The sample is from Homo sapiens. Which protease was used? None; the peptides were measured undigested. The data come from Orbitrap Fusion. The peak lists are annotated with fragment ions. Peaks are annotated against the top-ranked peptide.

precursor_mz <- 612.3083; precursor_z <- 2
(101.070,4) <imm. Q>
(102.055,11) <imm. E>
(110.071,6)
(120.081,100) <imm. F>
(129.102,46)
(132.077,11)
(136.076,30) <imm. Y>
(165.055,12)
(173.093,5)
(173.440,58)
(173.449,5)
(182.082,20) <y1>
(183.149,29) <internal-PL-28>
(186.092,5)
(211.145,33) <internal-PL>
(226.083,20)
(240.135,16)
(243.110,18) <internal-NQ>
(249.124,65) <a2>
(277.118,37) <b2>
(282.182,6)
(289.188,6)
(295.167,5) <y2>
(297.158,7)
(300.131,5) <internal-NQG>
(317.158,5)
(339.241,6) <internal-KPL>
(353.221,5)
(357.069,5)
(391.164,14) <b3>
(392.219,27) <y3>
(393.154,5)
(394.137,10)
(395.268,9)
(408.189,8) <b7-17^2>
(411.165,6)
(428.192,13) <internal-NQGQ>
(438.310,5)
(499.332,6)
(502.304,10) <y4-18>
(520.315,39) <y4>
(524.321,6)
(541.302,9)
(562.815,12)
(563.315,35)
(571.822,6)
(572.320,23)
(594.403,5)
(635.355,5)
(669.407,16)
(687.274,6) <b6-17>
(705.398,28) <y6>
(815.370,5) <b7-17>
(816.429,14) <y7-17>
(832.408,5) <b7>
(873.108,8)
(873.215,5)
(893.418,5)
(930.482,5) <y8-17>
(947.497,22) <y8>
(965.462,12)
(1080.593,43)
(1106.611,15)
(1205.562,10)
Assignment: FENQGQKPLY
Match confidence: almost certain
Competing matches: none in contention
Mods: none | Error: +3.1 ppm | Explained intensity: 54% | Backbone bonds with an ion: 7 of 9 | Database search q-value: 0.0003 | Source protein: Auxilin (DNAJC6, O75061) | Organism: Homo sapiens | Observed mass: 1222.602 Da